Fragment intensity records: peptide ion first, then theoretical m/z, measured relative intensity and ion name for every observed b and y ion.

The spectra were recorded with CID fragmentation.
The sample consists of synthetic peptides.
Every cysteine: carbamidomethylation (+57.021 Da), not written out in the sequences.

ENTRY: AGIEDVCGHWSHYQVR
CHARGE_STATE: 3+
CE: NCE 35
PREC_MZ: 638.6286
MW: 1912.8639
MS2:
242.1499 ... 3 b_3+
274.1874 ... 1 y_2+
283.1583 ... 1 y_4++
351.6877 ... 3 y_5++
371.1925 ... 3 b_4+
395.2037 ... 2 y_6++
402.2459 ... 2 y_3+
486.2195 ... 4 b_5+
488.2434 ... 4 y_7++
556.7728 ... 6 y_8++
563.2427 ... 2 b_10++
565.3093 ... 5 y_4+
585.2836 ... 17 y_9++
585.2878 ... 17 b_6+
606.7587 ... 6 b_11++
665.2989 ... 35 y_10++
675.2882 ... 2 b_12++
702.3682 ... 2 y_5+
714.8331 ... 27 y_11++
745.3185 ... 3 b_7+
756.8199 ... 2 b_13++
772.3466 ... 71 y_12++
789.4002 ... 2 y_6+
802.3400 ... 1 b_8+
836.8679 ... 100 y_13++
870.3834 ... 2 b_15++
893.4099 ... 9 y_14++
921.9207 ... 3 y_15++
939.3989 ... 2 b_9+
975.4796 ... 3 y_7+
1112.5385 ... 1 y_8+
1125.4781 ... 1 b_10+
1169.5599 ... 1 y_9+
1212.5103 ... 1 b_11+
$$$$

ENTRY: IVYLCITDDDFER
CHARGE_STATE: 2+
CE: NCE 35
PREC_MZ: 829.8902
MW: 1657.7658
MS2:
304.1616 ... 4 y_2+
376.2231 ... 19 b_3+
398.6590 ... 1 y_6++
449.1829 ... 1 y_7++
451.2299 ... 7 y_3+
489.3072 ... 12 b_4+
505.7249 ... 1 y_8++
566.2569 ... 9 y_4+
585.7402 ... 11 y_9++
642.2823 ... 6 y_10++
649.3378 ... 23 b_5+
681.2839 ... 18 y_5+
723.8139 ... 78 y_11++
762.4219 ... 37 b_6+
773.3481 ... 4 y_12++
796.3108 ... 39 y_6+
863.4695 ... 8 b_7+
897.3585 ... 100 y_7+
978.4965 ... 8 b_8+
1010.4425 ... 54 y_8+
1093.5234 ... 5 b_9+
1170.4731 ... 88 y_9+
1208.5504 ... 6 b_10+
1283.5573 ... 30 y_10+
1355.6188 ... 6 b_11+
1446.6206 ... 20 y_11+
1484.6614 ... 6 b_12+
1545.6890 ... 1 y_12+
$$$$

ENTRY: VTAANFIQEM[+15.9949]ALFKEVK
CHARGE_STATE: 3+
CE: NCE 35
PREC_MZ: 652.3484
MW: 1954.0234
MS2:
188.1155 ... 1 y_3++
201.1234 ... 3 b_2+
246.1812 ... 1 y_2+
252.1630 ... 1 y_4++
272.1605 ... 1 b_3+
343.1976 ... 1 b_4+
375.2238 ... 1 y_3+
382.2393 ... 7 y_6++
417.7578 ... 1 y_7++
457.2405 ... 1 b_5+
491.2755 ... 1 y_8++
503.3188 ... 1 y_4+
555.7968 ... 1 y_9++
604.3090 ... 1 b_6+
619.8261 ... 6 y_10++
650.3872 ... 1 y_5+
676.3682 ... 5 y_11++
717.3930 ... 1 b_7+
749.9023 ... 4 y_12++
763.4713 ... 1 y_6+
790.9107 ... 1 b_14++
806.9238 ... 12 y_13++
834.5084 ... 1 y_7+
842.4424 ... 18 y_14++
855.4320 ... 2 b_15++
877.9609 ... 100 y_15++
904.9662 ... 1 b_16++
928.4847 ... 22 y_16++
974.4942 ... 1 b_9+
981.5438 ... 1 y_8+
1110.5863 ... 1 y_9+
1121.5295 ... 1 b_10+
1192.5667 ... 1 b_11+
1238.6449 ... 1 y_10+
1305.6508 ... 1 b_12+
1351.7290 ... 1 y_11+
1452.7191 ... 1 b_13+
1580.8141 ... 1 b_14+
1612.8403 ... 1 y_13+
$$$$

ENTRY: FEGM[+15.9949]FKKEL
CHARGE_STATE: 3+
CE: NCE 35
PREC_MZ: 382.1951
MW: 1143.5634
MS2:
132.1019 ... 1 y_1+
195.1234 ... 1 y_3++
259.1708 ... 1 y_4++
261.1445 ... 1 y_2+
277.1183 ... 12 b_2+
332.7050 ... 1 y_5++
334.1397 ... 1 b_3+
389.2395 ... 1 y_3+
406.2227 ... 1 y_6++
434.7335 ... 100 y_7++
442.7204 ... 1 b_7++
481.1751 ... 1 b_4+
499.2548 ... 35 y_8++
507.2417 ... 2 b_8++
628.2436 ... 1 b_5+
664.4028 ... 1 y_5+
756.3385 ... 1 b_6+
811.4382 ... 1 y_6+
868.4597 ... 1 y_7+
884.4335 ... 1 b_7+
$$$$

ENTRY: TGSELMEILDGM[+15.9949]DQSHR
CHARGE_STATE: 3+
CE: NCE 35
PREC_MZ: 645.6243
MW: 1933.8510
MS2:
200.1086 ... 1 y_3++
246.1084 ... 3 b_3+
264.1379 ... 1 y_4++
312.1779 ... 7 y_2+
375.1510 ... 5 b_4+
395.1690 ... 1 y_6++
399.2099 ... 3 y_3+
423.6798 ... 16 y_7++
481.1932 ... 11 y_8++
488.2351 ... 8 b_5+
527.2685 ... 8 y_4+
537.7353 ... 16 y_9++
594.2773 ... 23 y_10++
619.2756 ... 16 b_6+
642.2954 ... 1 y_5+
658.7986 ... 24 y_11++
724.3188 ... 98 y_12++
748.3182 ... 4 b_7+
780.8609 ... 79 y_13++
789.3308 ... 3 y_6+
845.3822 ... 48 y_14++
846.3523 ... 33 y_7+
861.4022 ... 7 b_8+
880.8770 ... 8 b_16++
888.8982 ... 100 y_15++
917.4089 ... 28 y_16++
961.3792 ... 3 y_8+
974.4863 ... 2 b_9+
1074.4633 ... 1 y_9+
1089.5133 ... 2 b_10+
1146.5347 ... 1 b_11+
1187.5474 ... 1 y_10+
1293.5701 ... 1 b_12+
1316.5900 ... 1 y_11+
1408.5970 ... 1 b_13+
$$$$

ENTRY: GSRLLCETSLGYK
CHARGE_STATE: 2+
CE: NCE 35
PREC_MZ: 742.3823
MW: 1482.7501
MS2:
301.1619 ... 14 b_3+
310.1761 ... 17 y_2+
367.1976 ... 52 y_3+
399.2056 ... 1 y_7++
408.7053 ... 2 b_7++
414.2459 ... 6 b_4+
459.2291 ... 2 b_8++
479.2209 ... 4 y_8++
480.2816 ... 32 y_4+
502.7451 ... 5 b_9++
527.3300 ... 24 b_5+
535.7630 ... 2 y_9++
567.3137 ... 25 y_5+
587.7979 ... 7 b_11++
592.3050 ... 2 y_10++
668.3614 ... 56 y_6+
669.3295 ... 18 b_12++
670.3556 ... 10 y_11++
687.3607 ... 18 b_6+
797.4039 ... 17 y_7+
816.4033 ... 56 b_7+
917.4509 ... 27 b_8+
957.4346 ... 43 y_8+
1004.4830 ... 37 b_9+
1070.5187 ... 22 y_9+
1117.5670 ... 100 b_10+
1174.5885 ... 94 b_11+
1183.6028 ... 20 y_10+
1337.6519 ... 77 b_12+
1339.7039 ... 5 y_11+
$$$$

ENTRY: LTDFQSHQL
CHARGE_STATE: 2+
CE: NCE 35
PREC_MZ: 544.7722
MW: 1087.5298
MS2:
215.1390 ... 15 b_2+
260.1605 ... 12 y_2+
330.1660 ... 5 b_3+
380.1928 ... 3 y_6++
397.2194 ... 15 y_3+
415.1956 ... 7 b_7++
437.7063 ... 10 y_7++
477.2344 ... 7 b_4+
479.2249 ... 100 b_8++
484.2514 ... 14 y_4+
488.2302 ... 54 y_8++
605.2930 ... 3 b_5+
612.3100 ... 13 y_5+
692.3250 ... 1 b_6+
759.3784 ... 12 y_6+
829.3839 ... 12 b_7+
874.4053 ... 44 y_7+
957.4424 ... 9 b_8+
975.4531 ... 4 y_8+
$$$$

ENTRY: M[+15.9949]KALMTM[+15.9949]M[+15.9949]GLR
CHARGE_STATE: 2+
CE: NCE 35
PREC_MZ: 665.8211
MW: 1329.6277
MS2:
276.1376 ... 47 b_2+
288.2030 ... 27 y_2+
296.1533 ... 3 b_5++
320.1513 ... 4 y_5++
345.2245 ... 13 y_3+
347.1747 ... 31 b_3+
370.6751 ... 3 y_6++
420.1948 ... 24 b_7++
436.1954 ... 5 y_7++
460.2588 ... 38 b_4+
492.2599 ... 19 y_4+
522.2233 ... 8 b_9++
528.2559 ... 9 y_9++
578.7653 ... 10 b_10++
591.2993 ... 54 b_5+
592.3034 ... 29 y_10++
639.2953 ... 38 y_5+
692.3470 ... 9 b_6+
740.3430 ... 66 y_6+
839.3824 ... 7 b_7+
871.3834 ... 91 y_7+
984.4675 ... 100 y_8+
986.4178 ... 6 b_8+
1043.4392 ... 3 b_9+
1055.5046 ... 97 y_9+
1156.5233 ... 14 b_10+
1183.5996 ... 14 y_10+
$$$$

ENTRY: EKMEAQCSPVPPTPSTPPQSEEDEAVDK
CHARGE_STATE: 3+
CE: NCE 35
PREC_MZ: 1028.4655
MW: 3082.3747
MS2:
361.2082 ... 1 y_3+
389.1853 ... 1 b_3+
403.1823 ... 1 y_7++
432.2453 ... 1 y_4+
439.1808 ... 1 b_7++
511.2197 ... 1 y_9++
518.2279 ... 1 b_4+
531.2231 ... 1 b_9++
561.2878 ... 1 y_5+
575.2490 ... 1 y_10++
580.7574 ... 1 b_10++
589.2650 ... 1 b_5+
623.7753 ... 1 y_11++
629.2838 ... 1 b_11++
672.3017 ... 13 y_12++
676.3148 ... 1 y_6+
677.8101 ... 1 b_12++
717.3236 ... 1 b_6+
722.8256 ... 1 y_13++
728.3340 ... 2 b_13++
766.3416 ... 1 y_14++
776.8604 ... 1 b_14++
814.8679 ... 13 y_15++
820.3763 ... 1 b_15++
865.3918 ... 1 y_16++
870.9002 ... 5 b_16++
877.3542 ... 1 b_7+
913.9182 ... 1 y_17++
919.4266 ... 1 b_17++
934.4000 ... 1 y_8+
962.4445 ... 100 y_18++
964.3863 ... 3 b_8+
1021.4320 ... 1 y_9+
1031.9823 ... 1 b_19++
1060.5051 ... 2 y_20++
1061.4391 ... 1 b_9+
1104.0211 ... 3 y_21++
1149.4906 ... 1 y_10+
1160.5074 ... 32 b_10+
1204.5409 ... 1 b_22++
1246.5433 ... 1 y_11+
1248.0658 ... 1 y_23++
1257.5602 ... 1 b_11+
1283.5844 ... 1 y_24++
1326.5757 ... 1 b_24++
1343.5962 ... 10 y_12+
1354.6130 ... 1 b_12+
1413.6259 ... 1 y_26++
1444.6438 ... 1 y_13+
1455.6606 ... 5 b_13+
1477.6733 ... 1 y_27++
1531.6758 ... 1 y_14+
1552.7134 ... 1 b_14+
1628.7286 ... 3 y_15+
1639.7455 ... 1 b_15+
1729.7762 ... 1 y_16+
1740.7931 ... 3 b_16+
1826.8291 ... 1 y_17+
1923.8818 ... 1 y_18+
$$$$

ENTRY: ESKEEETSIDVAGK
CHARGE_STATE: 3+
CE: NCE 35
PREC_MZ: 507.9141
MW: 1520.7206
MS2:
147.1128 ... 1 y_1+
173.0921 ... 4 b_3++
204.1343 ... 6 y_2+
217.0819 ... 1 b_2+
245.1370 ... 2 y_5++
275.1714 ... 6 y_3+
301.6790 ... 14 y_6++
302.1347 ... 14 b_5++
345.1768 ... 23 b_3+
345.1951 ... 23 y_7++
366.6559 ... 2 b_6++
374.2398 ... 10 y_4+
395.7189 ... 29 y_8++
417.1798 ... 6 b_7++
460.2402 ... 1 y_9++
460.6958 ... 7 b_8++
474.2195 ... 1 b_4+
489.2667 ... 100 y_5+
517.2379 ... 1 b_9++
574.7513 ... 2 b_10++
602.3508 ... 43 y_6+
603.2620 ... 14 b_5+
624.2855 ... 1 b_11++
653.3303 ... 2 y_12++
659.8041 ... 3 b_12++
688.3148 ... 2 b_13++
689.3828 ... 40 y_7+
732.3046 ... 4 b_6+
790.4305 ... 8 y_8+
833.3523 ... 2 b_7+
919.4731 ... 1 y_9+
920.3843 ... 2 b_8+
1033.4684 ... 1 b_9+
1177.5583 ... 1 y_11+
$$$$

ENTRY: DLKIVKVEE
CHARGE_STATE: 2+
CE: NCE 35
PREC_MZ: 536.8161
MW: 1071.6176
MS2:
148.0604 ... 1 y_1+
229.1183 ... 6 b_2+
277.1030 ... 2 y_2+
285.1865 ... 1 b_5++
349.2340 ... 1 b_6++
357.2133 ... 9 b_3+
358.7131 ... 1 y_6++
376.1714 ... 3 y_3+
398.7682 ... 1 b_7++
422.7606 ... 49 y_7++
463.2895 ... 11 b_8++
470.2973 ... 24 b_4+
479.3026 ... 100 y_8++
504.2664 ... 14 y_4+
569.3657 ... 19 b_5+
603.3348 ... 47 y_5+
697.4607 ... 6 b_6+
716.4189 ... 68 y_6+
796.5291 ... 12 b_7+
844.5139 ... 13 y_7+
925.5717 ... 5 b_8+
957.5979 ... 1 y_8+
$$$$

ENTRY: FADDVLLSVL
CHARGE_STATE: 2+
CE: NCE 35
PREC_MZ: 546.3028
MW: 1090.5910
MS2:
219.1128 ... 43 b_2+
231.1703 ... 16 y_2+
318.2024 ... 10 y_3+
334.1397 ... 29 b_3+
431.2864 ... 71 y_4+
449.1667 ... 100 b_4+
544.3705 ... 2 y_5+
643.4389 ... 13 y_6+
661.3192 ... 92 b_6+
774.4033 ... 22 b_7+
861.4352 ... 10 b_8+
873.4928 ... 41 y_8+
944.5299 ... 12 y_9+
960.5037 ... 82 b_9+
$$$$

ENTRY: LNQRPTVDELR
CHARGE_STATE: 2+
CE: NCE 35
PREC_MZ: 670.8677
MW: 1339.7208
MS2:
228.1343 ... 4 b_2+
288.2030 ... 56 y_2+
305.1770 ... 1 b_5++
316.1741 ... 3 y_5++
356.1928 ... 2 b_3+
405.2350 ... 2 b_7++
415.2243 ... 2 y_7++
417.2456 ... 55 y_3+
493.2749 ... 2 y_8++
512.2939 ... 18 b_4+
527.2698 ... 5 b_9++
532.2725 ... 10 y_4+
557.3042 ... 10 y_9++
609.3467 ... 1 b_5+
614.3256 ... 6 y_10++
631.3409 ... 6 y_5+
710.3944 ... 3 b_6+
732.3887 ... 2 y_6+
809.4628 ... 5 b_7+
829.4414 ... 48 y_7+
924.4897 ... 100 b_8+
985.5425 ... 2 y_8+
1053.5323 ... 81 b_9+
1113.6011 ... 8 y_9+
1166.6165 ... 15 b_10+
$$$$

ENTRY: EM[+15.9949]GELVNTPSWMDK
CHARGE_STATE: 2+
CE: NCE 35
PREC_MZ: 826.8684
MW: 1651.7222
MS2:
262.1397 ... 3 y_2+
277.0853 ... 2 b_2+
334.1067 ... 1 b_3+
393.1802 ... 7 y_3+
463.1493 ... 3 b_4+
576.2334 ... 4 b_5+
579.2595 ... 7 y_4+
595.7974 ... 1 y_10++
660.3187 ... 1 y_11++
666.2916 ... 4 y_5+
675.3018 ... 13 b_6+
688.8294 ... 2 y_12++
762.3471 ... 2 y_13++
763.3444 ... 83 y_6+
789.3447 ... 8 b_7+
864.3920 ... 42 y_7+
890.3924 ... 11 b_8+
978.4349 ... 100 y_8+
987.4452 ... 1 b_9+
1074.4772 ... 1 b_10+
1077.5034 ... 48 y_9+
1190.5874 ... 26 y_10+
1260.5565 ... 3 b_11+
1319.6300 ... 2 y_11+
1376.6515 ... 13 y_12+
1391.5970 ... 2 b_12+
1506.6239 ... 4 b_13+
1523.6869 ... 1 y_13+
$$$$